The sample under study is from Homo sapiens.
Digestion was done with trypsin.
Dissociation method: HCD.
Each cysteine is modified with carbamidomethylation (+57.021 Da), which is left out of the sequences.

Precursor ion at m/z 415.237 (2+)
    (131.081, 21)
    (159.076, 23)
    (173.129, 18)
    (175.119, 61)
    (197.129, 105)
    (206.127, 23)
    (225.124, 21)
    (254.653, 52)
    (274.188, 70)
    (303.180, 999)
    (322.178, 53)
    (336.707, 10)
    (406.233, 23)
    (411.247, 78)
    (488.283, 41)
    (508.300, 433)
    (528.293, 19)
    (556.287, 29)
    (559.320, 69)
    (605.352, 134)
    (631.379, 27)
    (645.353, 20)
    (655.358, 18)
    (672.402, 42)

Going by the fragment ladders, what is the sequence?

The precursor appears at m/z 415.237 with charge 2+; its neutral mass is 828.459 Da.

y ladder, starting at 19.018 for water plus a proton, read from the C-terminus:
y1 175.119: +156.101 = R
y2 274.188: +99.069 = V
y3 411.247: +137.059 = H
y4 508.300: +97.053 = P
y5 605.352: +97.052 = P
From the last y ion to the intact peptide (MH+): 224.11 = a stretch of undetermined residues

The b series is read from the N-terminus and starts from a proton (1.007):
b? 225.124: +224.117 = a stretch of undetermined residues
b? 322.178: +97.054 = P
b? 556.287: +234.109 = a gap that may be A + Y, or F + S, or H + P (this step gives no order)
b? 655.358: +99.071 = V
(MH+ - H2O) less the final b ion: 156.10 = R

Together the steps give {224.117}PPHVR, with each open stretch written as its mass.

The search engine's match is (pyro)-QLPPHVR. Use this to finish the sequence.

Gap 224.117 -> (pyro)-QL (224.116)
Its calculated mass is 828.461 Da, and the precursor gives 828.459.

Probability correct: 99%
Fragment matches: y5++ (303.180), y4+ (508.300), y5+ (605.352), a2+ (197.129), y3+ (411.247), y2+ (274.188), y1+ (175.119), b3+ (322.178), y4++ (254.653), b5+ (556.287), precursor-H2O++ (406.233), b2+ (225.124), a5+ (528.293), b6+ (655.358)